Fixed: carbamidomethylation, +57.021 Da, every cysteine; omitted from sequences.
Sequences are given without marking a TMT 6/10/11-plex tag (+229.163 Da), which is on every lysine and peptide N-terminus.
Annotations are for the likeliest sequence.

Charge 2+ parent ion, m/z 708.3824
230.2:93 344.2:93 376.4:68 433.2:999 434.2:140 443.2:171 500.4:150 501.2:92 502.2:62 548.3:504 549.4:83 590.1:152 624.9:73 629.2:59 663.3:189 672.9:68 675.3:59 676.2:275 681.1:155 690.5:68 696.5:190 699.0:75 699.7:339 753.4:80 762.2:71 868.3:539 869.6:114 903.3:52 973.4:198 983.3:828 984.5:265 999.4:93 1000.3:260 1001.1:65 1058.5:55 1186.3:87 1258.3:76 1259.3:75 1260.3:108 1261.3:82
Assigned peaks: 433.2 = y2 | 548.3 = y3 | 663.3 = y4 | 973.4 = y6 | 344.2 = b1 | 443.2 = b2 | 590.1 = b3 | 753.4 = b4 | 868.3 = b5 | 983.3 = b6 | 699.7 = precursor-H2O 2+ | 434.2 = y2 iso1 | 549.4 = y3 iso1 | 984.5 = b6 iso1
Shortlist:
* NVFYDN(+0.98)GK (99%)
Modified residues: deamidation on N6
Formula: C59[13C]8H100N12[15N]2O19
Precursor error: +0.3 ppm
Stretches of unproven order: G7-K8

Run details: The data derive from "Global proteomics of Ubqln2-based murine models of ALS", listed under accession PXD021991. The study's record names Homo sapiens and Mus musculus. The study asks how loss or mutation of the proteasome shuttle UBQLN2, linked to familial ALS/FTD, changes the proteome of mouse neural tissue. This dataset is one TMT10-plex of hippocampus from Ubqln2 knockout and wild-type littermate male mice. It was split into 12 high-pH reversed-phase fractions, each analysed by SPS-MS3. Digestion of the proteins employed trypsin. Tandem mass spectra were obtained by CID. Fragment tolerance: 0.5 m/z.